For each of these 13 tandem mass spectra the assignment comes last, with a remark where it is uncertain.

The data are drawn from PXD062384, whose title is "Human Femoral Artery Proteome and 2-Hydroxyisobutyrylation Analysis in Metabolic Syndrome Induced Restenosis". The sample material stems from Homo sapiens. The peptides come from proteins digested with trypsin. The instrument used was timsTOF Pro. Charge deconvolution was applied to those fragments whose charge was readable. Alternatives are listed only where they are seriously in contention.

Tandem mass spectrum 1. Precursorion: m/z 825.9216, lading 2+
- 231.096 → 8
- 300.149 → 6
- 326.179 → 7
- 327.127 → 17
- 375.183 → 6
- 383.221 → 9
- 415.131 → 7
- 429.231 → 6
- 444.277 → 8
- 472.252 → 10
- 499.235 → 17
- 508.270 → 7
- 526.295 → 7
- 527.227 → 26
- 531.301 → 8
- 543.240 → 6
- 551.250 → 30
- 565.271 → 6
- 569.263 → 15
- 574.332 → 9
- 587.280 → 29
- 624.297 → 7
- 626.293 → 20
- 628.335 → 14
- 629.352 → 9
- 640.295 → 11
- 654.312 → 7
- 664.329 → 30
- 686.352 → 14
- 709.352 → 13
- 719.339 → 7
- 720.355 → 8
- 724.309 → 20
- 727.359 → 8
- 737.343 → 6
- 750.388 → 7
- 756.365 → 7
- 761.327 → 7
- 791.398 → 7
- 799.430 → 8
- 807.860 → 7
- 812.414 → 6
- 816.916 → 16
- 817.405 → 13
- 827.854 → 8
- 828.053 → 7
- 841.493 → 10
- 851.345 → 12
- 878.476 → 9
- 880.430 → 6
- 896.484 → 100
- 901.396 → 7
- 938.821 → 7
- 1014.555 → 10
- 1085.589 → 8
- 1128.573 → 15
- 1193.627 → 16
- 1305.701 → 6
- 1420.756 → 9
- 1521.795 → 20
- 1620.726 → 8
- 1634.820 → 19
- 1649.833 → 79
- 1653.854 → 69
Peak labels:
m/z 231.096: b2
m/z 327.127: b3-18
m/z 472.252: y4
m/z 569.263: y5-18
m/z 587.280: y5
m/z 686.352: y6
m/z 709.352: b13^2+
m/z 737.343: b7-18
m/z 799.430: y7
m/z 816.916: prec-18^2+
m/z 817.405: prec-17^2+
m/z 878.476: y8-18
m/z 896.484: y8
m/z 1193.627: y11
m/z 1420.756: y13
m/z 1521.795: y14
Best candidate: ETNLD(-18.01)SLPLVDTHSK (prob. 0.60); else ETNLDS(-18.01)LPLVDTHSK (prob. 0.25)
The doubt is over which residue is modified.
Observed mass: 1649.829 Da

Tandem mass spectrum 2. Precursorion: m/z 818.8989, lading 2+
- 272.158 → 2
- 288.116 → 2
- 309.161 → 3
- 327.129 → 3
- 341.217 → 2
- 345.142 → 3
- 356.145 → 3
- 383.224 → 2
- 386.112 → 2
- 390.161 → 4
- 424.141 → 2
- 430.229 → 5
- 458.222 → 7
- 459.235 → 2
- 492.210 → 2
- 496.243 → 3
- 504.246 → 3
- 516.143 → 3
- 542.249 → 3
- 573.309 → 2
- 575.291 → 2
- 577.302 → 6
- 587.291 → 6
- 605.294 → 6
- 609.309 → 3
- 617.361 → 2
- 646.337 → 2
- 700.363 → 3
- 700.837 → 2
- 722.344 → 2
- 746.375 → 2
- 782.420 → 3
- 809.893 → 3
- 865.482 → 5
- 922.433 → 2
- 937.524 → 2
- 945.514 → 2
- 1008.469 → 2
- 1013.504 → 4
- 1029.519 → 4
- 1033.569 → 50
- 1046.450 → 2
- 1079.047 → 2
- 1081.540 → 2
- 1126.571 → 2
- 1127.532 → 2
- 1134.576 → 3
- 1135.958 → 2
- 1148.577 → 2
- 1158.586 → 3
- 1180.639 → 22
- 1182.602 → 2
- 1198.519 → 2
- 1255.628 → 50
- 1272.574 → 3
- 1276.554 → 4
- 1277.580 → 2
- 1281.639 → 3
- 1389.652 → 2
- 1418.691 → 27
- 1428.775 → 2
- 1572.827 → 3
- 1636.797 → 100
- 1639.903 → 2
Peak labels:
m/z 700.837: y12-18^2+
m/z 809.893: prec-18^2+
m/z 1029.519: y9
m/z 1046.450: b9
m/z 1158.586: y10
m/z 1255.628: y11
m/z 1276.554: b11
m/z 1389.652: b12
m/z 1418.691: y12
m/z 1636.797: prec
Best candidate: AFYPEEISSMVLTK plus a sodium ion in place of a proton (+21.982 Da), site not determined (prob. 0.90)
Observed mass: 1635.783 Da

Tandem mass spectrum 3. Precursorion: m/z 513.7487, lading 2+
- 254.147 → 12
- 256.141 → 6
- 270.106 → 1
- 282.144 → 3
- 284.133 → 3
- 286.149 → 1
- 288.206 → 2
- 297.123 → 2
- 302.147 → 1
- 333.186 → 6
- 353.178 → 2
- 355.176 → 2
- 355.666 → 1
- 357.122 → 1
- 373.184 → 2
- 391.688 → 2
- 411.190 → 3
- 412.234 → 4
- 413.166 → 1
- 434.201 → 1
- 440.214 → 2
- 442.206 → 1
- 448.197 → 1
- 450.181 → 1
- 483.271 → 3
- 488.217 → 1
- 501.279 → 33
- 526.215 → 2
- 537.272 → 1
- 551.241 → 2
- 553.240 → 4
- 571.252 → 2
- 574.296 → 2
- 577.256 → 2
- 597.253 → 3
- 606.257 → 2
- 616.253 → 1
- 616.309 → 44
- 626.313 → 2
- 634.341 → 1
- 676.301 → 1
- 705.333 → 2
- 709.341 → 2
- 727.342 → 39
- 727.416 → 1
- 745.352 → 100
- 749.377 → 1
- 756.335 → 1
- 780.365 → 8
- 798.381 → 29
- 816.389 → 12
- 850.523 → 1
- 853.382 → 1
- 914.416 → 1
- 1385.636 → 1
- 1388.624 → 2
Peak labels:
m/z 254.147: a3
m/z 282.144: b3
m/z 333.186: y2
m/z 355.176: int APW
m/z 373.184: y6^2+
m/z 411.190: b4
m/z 412.234: y3-18
m/z 413.166: int EDAP
m/z 483.271: y4-18
m/z 501.279: y4
m/z 526.215: b5
m/z 597.253: b6
m/z 616.309: y5
m/z 676.301: b7-18
m/z 727.342: y6-18
m/z 745.352: y6
m/z 798.381: y7-18
m/z 816.389: y7
Best candidate: D(-18.01)LAEDAPWK (prob. 0.65); else DLAE(-18.01)DAPWK (prob. 0.15)
The doubt is over which residue is modified.
Observed mass: 1025.483 Da

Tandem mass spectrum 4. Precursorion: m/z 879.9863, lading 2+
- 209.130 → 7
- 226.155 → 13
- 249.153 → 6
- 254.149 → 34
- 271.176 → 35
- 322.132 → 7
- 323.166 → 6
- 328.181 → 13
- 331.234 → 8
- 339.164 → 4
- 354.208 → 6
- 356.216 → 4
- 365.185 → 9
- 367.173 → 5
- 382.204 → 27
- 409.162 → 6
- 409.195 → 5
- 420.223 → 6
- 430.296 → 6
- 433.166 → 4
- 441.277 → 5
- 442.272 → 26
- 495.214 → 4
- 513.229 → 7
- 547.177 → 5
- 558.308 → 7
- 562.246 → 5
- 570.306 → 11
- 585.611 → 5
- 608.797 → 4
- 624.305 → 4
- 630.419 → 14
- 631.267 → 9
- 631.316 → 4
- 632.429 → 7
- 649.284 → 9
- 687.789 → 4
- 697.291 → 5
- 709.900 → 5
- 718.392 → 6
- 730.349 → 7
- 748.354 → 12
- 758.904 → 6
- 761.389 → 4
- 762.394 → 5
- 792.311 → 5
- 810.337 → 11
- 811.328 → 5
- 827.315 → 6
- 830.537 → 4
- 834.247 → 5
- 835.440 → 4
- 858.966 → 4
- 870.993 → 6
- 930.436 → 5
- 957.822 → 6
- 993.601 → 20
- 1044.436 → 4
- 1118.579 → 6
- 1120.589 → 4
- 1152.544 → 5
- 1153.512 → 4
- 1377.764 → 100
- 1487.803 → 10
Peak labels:
m/z 226.155: a2
m/z 254.149: b2
m/z 331.234: y3
m/z 354.208: a3
m/z 365.185: b3-17
m/z 382.204: b3
m/z 430.296: y4
m/z 630.419: y6
m/z 649.284: int PASEYT
m/z 748.354: b7-18
m/z 830.537: y8
m/z 870.993: prec-18^2+
m/z 993.601: y9
m/z 1377.764: y13
m/z 1487.803: y14-18
Best candidate: (+26.02)-NLQPASEYTVSLVAIK (prob. 0.40)
Observed mass: 1757.958 Da

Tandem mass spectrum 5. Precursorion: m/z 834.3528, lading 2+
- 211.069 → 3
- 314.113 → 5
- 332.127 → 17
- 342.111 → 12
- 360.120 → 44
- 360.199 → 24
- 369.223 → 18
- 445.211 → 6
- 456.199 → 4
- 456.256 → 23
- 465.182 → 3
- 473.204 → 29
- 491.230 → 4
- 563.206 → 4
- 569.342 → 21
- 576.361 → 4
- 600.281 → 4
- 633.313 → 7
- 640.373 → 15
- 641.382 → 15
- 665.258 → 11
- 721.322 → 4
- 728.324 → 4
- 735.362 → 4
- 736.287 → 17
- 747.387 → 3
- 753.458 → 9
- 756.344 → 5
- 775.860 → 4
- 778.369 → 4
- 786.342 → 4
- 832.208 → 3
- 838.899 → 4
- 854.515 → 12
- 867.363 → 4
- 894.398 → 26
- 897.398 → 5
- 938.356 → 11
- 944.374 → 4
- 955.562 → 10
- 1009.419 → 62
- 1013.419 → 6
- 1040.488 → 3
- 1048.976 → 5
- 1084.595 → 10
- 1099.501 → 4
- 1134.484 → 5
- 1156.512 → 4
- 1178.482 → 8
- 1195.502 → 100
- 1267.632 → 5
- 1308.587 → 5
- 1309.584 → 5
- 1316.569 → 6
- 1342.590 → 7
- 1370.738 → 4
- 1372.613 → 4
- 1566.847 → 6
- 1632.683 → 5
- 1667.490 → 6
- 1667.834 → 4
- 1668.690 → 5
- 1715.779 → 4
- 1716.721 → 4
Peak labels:
m/z 211.069: b2-18
m/z 332.127: a3
m/z 342.111: b3-18
m/z 360.120: b3
m/z 360.199: y4
m/z 445.211: a4
m/z 456.256: y5-17
m/z 473.204: b4
m/z 633.313: y6
m/z 894.398: y8
m/z 1009.419: y9
m/z 1178.482: y10-17
m/z 1195.502: y10
m/z 1308.587: y11
m/z 1309.584: y11 M+1
Best candidate: (+26.02)-DSMIWDC(+57.02)TC(+57.02)IGAGR (prob. 0.40)
Observed mass: 1666.691 Da

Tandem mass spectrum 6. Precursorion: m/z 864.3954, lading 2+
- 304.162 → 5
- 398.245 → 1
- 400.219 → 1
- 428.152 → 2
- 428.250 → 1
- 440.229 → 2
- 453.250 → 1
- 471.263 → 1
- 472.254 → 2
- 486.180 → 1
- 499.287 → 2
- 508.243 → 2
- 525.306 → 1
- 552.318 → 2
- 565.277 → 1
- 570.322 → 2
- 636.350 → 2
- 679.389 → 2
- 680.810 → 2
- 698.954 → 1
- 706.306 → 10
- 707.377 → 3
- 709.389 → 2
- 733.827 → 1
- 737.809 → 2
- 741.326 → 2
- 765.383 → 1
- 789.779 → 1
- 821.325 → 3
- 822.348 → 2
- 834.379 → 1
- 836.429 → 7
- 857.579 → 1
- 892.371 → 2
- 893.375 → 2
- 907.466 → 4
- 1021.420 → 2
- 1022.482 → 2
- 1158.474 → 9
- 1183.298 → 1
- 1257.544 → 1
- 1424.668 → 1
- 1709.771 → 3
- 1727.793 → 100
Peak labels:
m/z 304.162: y2
m/z 400.219: int ALNT
m/z 428.250: int LNTV
m/z 453.250: b5-18
m/z 471.263: b5
m/z 552.318: b6-18
m/z 570.322: b6
m/z 679.389: a7
m/z 706.306: y6
m/z 707.377: b7
m/z 821.325: y7
m/z 836.429: b8
m/z 892.371: y8
m/z 907.466: b9
m/z 1021.420: y9
m/z 1022.482: b10
m/z 1158.474: y10
m/z 1257.544: y11
m/z 1727.793: prec
Best candidate: AALNTVHEAN(+0.98)GTEDER (prob. 0.90)
Mods: deamidation on N10 | Theoretical neutral mass: 1726.7758 Da | Explained intensity: 79% | Cleavages seen: 7 of 15 | Observed mass: 1726.776 Da | Order not shown by the fragments: A1-T5, G11-D14, E15-R16

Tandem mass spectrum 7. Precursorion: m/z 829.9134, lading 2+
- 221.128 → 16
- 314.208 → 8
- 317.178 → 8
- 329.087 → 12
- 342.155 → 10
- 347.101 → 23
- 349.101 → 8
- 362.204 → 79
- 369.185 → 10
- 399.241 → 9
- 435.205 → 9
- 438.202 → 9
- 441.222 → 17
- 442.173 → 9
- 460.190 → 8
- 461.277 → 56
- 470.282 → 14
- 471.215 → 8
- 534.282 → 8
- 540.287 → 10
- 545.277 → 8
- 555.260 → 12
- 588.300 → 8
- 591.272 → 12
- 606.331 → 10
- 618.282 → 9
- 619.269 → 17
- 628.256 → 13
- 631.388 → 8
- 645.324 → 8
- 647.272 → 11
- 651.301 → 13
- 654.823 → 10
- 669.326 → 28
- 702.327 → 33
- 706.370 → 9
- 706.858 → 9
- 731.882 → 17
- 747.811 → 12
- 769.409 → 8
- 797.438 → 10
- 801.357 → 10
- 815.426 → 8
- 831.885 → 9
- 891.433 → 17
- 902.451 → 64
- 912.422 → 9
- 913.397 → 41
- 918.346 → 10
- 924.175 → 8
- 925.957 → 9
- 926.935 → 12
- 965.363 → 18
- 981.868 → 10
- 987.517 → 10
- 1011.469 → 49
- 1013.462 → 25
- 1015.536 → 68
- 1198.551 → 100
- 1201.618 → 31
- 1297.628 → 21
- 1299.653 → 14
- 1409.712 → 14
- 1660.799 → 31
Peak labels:
m/z 221.128: a2
m/z 362.204: b3
m/z 461.277: b4
m/z 540.287: y4
m/z 591.272: y9-17^2+
m/z 669.326: y5
m/z 913.397: y7
m/z 1198.551: y9
m/z 1297.628: y10
Best candidate: TFLVWVN(+0.98)EEDHLR (prob. 0.40)
Observed mass: 1657.812 Da

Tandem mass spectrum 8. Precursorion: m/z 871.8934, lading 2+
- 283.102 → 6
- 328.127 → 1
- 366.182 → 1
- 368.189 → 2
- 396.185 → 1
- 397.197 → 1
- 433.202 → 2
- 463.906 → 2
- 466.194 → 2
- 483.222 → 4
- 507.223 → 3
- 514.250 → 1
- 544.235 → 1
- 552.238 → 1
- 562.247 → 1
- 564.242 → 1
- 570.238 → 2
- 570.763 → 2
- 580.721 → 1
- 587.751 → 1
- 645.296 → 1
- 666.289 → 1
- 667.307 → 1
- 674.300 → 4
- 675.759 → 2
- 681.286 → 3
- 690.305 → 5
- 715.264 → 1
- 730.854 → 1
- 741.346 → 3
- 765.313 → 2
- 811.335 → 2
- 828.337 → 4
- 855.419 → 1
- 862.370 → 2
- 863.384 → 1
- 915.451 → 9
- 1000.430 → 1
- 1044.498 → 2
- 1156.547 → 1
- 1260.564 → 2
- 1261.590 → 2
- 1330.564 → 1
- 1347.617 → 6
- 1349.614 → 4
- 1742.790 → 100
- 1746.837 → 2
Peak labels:
m/z 283.102: b3
m/z 396.185: b4
m/z 433.202: y3
m/z 466.194: b5-17
m/z 483.222: b5
m/z 544.235: y4-18
m/z 552.238: b6-18
m/z 562.247: y4
m/z 674.300: y11^2+
m/z 681.286: b7-18
m/z 690.305: y5
m/z 730.854: y12^2+
m/z 741.346: int PKQEEE
m/z 828.337: b8
m/z 863.384: prec-17^2+
m/z 915.451: y7
m/z 1044.498: y8
m/z 1260.564: y10
m/z 1330.564: y11-17
m/z 1347.617: y11
m/z 1742.790: prec
Best candidate: N(-17.03)GQISSEEPKQEEER (prob. 0.50); else NGQ(-17.03)ISSEEPKQEEER (prob. 0.25)
The doubt is over which residue is modified.
Observed mass: 1741.772 Da

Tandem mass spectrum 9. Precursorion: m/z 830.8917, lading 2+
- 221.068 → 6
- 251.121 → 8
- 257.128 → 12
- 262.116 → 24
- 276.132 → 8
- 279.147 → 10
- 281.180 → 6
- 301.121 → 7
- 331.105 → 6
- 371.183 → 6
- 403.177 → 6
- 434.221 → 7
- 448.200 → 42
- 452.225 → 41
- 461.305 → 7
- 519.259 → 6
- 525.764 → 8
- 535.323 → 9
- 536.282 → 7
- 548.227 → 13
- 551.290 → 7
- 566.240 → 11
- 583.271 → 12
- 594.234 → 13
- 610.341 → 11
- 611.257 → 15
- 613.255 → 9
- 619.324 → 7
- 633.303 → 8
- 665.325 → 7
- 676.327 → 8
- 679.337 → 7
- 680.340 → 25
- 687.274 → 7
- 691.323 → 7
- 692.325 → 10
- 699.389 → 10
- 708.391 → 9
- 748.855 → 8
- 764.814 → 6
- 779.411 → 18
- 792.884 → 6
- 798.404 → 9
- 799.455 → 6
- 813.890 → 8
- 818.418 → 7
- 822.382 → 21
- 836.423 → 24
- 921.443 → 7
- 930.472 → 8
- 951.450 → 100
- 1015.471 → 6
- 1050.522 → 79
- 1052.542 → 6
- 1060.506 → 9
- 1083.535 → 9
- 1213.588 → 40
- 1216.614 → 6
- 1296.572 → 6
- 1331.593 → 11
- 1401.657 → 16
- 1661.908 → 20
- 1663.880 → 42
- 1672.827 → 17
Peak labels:
m/z 262.116: b2
m/z 448.200: b3
m/z 452.225: y4
m/z 525.764: y10^2+
m/z 551.290: y5
m/z 594.234: b4-17
m/z 611.257: b4
m/z 680.340: y6
m/z 691.323: y12-18^2+
m/z 692.325: b5-18
m/z 748.855: y13-17^2+
m/z 779.411: y7
m/z 818.418: y8-18
m/z 822.382: prec-17^2+
m/z 836.423: y8
m/z 951.450: y9
m/z 1050.522: y10
m/z 1213.588: y11
Best candidate: FNWYVDGVEVHN(-17.03)AK (prob. 0.55)
Observed mass: 1659.769 Da

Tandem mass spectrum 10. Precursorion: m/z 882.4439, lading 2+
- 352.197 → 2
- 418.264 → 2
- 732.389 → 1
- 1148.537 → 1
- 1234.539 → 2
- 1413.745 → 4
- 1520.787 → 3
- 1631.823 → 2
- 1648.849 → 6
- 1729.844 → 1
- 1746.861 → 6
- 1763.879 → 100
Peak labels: no assignments
Best candidate: none found
Observed mass: 1762.873 Da

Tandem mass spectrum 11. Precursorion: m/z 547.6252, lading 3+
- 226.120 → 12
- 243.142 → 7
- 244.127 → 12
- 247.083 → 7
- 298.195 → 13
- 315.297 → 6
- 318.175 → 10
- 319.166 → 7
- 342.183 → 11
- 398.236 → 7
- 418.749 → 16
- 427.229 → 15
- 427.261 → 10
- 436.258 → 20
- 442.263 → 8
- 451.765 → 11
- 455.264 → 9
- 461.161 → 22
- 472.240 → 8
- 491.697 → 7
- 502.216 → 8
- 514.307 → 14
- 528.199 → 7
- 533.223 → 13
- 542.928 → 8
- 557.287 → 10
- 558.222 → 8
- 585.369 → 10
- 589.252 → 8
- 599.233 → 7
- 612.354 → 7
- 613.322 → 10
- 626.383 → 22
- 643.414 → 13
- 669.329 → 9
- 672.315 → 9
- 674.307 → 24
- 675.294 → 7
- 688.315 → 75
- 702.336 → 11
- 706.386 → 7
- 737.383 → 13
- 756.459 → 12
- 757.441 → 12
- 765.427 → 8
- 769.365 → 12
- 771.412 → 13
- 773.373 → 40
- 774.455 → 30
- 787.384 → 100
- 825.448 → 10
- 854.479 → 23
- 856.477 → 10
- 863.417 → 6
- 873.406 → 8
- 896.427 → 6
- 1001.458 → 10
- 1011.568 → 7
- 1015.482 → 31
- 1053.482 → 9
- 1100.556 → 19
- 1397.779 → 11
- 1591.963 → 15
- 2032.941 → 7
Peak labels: no assignments
Best candidate: unidentified
Observed mass: 1639.854 Da

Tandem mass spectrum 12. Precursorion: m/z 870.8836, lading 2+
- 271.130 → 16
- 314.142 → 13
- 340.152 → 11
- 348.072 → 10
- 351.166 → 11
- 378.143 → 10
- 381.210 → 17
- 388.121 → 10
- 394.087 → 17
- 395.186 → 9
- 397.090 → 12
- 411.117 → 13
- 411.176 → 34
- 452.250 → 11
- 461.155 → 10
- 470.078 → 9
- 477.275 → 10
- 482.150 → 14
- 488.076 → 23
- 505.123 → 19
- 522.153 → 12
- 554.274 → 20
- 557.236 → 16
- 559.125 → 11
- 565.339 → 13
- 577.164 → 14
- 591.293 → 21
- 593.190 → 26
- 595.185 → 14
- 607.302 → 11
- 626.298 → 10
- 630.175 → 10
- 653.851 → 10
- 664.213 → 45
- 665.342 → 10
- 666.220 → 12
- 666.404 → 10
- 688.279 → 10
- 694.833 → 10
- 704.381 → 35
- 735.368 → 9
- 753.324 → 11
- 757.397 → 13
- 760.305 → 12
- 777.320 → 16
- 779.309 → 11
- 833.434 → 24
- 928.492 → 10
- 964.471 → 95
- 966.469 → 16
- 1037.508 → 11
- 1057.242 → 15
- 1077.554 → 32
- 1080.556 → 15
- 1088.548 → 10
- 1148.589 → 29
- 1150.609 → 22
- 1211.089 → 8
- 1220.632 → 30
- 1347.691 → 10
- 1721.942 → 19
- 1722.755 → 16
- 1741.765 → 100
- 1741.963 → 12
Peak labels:
m/z 394.087: b3
m/z 505.123: b4-17
m/z 522.153: b4
m/z 591.293: y5
m/z 593.190: b5
m/z 664.213: b6
m/z 665.342: y12-18^2+
m/z 704.381: y6
m/z 777.320: b7
m/z 833.434: y7
m/z 964.471: y8
m/z 1077.554: y9
m/z 1148.589: y10
m/z 1347.691: y12
Best candidate: C(+119.00)GNQAAIMELDDTLK (prob. 0.85)
Mods: cysteinylation on C1 | Theoretical neutral mass: 1739.7528 Da | Explained intensity: 34% | Cleavages seen: 8 of 14 | Observed mass: 1739.753 Da | Order not shown by the fragments: C1-N3, D11-K15

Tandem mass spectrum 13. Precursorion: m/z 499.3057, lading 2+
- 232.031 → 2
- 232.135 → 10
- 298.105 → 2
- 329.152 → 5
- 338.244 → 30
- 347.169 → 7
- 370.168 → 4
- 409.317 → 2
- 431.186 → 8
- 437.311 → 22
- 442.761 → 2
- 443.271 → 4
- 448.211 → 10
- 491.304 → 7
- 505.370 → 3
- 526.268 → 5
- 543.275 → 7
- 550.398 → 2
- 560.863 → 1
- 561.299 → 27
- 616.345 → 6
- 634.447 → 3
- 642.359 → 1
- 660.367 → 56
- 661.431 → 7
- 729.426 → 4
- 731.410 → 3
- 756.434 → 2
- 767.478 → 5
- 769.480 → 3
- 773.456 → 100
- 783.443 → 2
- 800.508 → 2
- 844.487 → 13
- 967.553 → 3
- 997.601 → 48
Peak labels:
m/z 329.152: y3-18
m/z 338.244: b3
m/z 347.169: y3
m/z 409.317: a4
m/z 431.186: y4-17
m/z 437.311: b4
m/z 448.211: y4
m/z 550.398: b5
m/z 561.299: y5
m/z 642.359: y6-18
m/z 660.367: y6
m/z 997.601: prec
Best candidate: (+26.02)-VIVVITDGR (prob. 0.85); else (+26.02)-VVIVITDGR (prob. 0.05)
Two adjacent residues could be the other way round.
Mods: an acetaldehyde adduct on the N-terminus | Theoretical neutral mass: 996.5968 Da | Explained intensity: 52% | Cleavages seen: 4 of 8 | Observed mass: 996.597 Da | Order not shown by the fragments: V1-V3, D7-R9